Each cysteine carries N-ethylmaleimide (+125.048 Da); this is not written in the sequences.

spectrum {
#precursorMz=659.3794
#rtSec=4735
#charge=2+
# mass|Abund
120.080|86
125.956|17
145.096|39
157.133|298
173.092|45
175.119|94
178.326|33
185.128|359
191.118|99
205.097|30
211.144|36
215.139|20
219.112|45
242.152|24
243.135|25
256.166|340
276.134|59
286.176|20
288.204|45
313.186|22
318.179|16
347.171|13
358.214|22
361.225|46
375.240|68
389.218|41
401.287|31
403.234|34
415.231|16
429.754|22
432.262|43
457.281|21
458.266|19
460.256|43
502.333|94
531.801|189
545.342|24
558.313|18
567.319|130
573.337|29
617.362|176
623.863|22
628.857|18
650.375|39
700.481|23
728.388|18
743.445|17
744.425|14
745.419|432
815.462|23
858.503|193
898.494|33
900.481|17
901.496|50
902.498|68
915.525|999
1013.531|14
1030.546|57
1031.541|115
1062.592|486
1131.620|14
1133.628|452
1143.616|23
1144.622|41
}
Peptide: ALAFGLQDTLIR
Confidence in the match: near certain, 99%
Could also be: n/a
Mods: none
Molecular formula: C60H100N16O17
Calculated mass: 1316.7452 Da
Precursor error: -0.7 ppm
Backbone bonds with an ion: 11 of 11
Neutral mass: 1316.744 Da
Specificity: one end was not made by the enzyme
Peak annotations: 175.119 y1, 288.204 y2, 401.287 y3, 502.333 y4, 617.362 y5, 745.419 y6, 858.503 y7, 429.754 y7²⁺, 915.525 y8, 458.266 y8²⁺, 1062.592 y9, 531.801 y9²⁺, 1133.628 y10, 567.319 y10²⁺, 623.863 y11²⁺, 185.128 b2, 256.166 b3, 403.234 b4, 460.256 b5, 573.337 b6, 1030.546 b10, 728.388 y6-NH3, 898.494 y8-NH3, 558.313 y10-H2O²⁺, 1013.531 b10-NH3, 157.133 a2, 375.240 a4, 432.262 a5, 545.342 a6, 650.375 parent-H2O²⁺, 191.118 int. AF-CO, 205.097 int. FG, 215.139 int. TL, 219.112 int. AF, 276.134 int. AFG, 318.179 int. FGL, 389.218 int. LAFG, 120.080 imm. F

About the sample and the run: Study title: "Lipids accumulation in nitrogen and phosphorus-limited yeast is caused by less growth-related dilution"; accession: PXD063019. The study covers Yarrowia lipolytica and Rhodotorula toruloides. Sample conditions: strain: IFO0880; material: cells; method: label-free data-dependent acquisition, Orbitrap Fusion Lumos. Proteins were digested with trypsin. Dissociation method: HCD.